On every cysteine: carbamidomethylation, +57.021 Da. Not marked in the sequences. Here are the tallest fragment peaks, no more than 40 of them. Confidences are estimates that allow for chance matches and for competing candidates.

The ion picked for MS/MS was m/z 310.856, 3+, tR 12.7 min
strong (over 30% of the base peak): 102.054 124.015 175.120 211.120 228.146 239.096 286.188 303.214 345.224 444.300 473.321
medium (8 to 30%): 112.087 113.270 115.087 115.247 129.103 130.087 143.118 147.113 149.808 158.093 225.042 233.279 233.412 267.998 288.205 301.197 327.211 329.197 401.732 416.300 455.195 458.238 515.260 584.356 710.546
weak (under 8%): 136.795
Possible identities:
1) ARTEGIRK, 99%
Modified residues: none | Formula: C38H71N15O12 | Calculated monoisotopic mass: 929.5407 Da | Matched intensity: 56% | Bond coverage: 6 of 7 | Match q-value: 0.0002 | Neutral mass: 929.546 Da
Fragment annotation: 102.054 (Imm-E) | 112.087 (Imm-R-NH3) | 129.103 (y1-H2O) | 130.087 (y1-NH3) | 147.113 (y1) | 211.120 (b2-NH3) | 228.146 (b2) | 286.188 (y2-NH3) | 301.197 (a3) | 303.214 (y2) | 329.197 (b3) | 416.300 (y3) | 458.238 (b4) | 473.321 (y4) | 515.260 (b5) | 584.356 (y5-H2O)

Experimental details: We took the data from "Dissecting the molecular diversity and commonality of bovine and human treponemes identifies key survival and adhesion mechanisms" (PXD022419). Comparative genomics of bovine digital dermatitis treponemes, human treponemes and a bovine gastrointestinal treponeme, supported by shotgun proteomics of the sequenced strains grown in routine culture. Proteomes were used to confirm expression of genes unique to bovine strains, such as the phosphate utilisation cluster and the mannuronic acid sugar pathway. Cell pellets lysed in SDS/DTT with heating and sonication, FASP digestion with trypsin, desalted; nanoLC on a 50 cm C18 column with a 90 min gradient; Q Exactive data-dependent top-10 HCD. The sample: material: cell pellet. The digestion used trypsin. Instrument for these spectra: Q Exactive.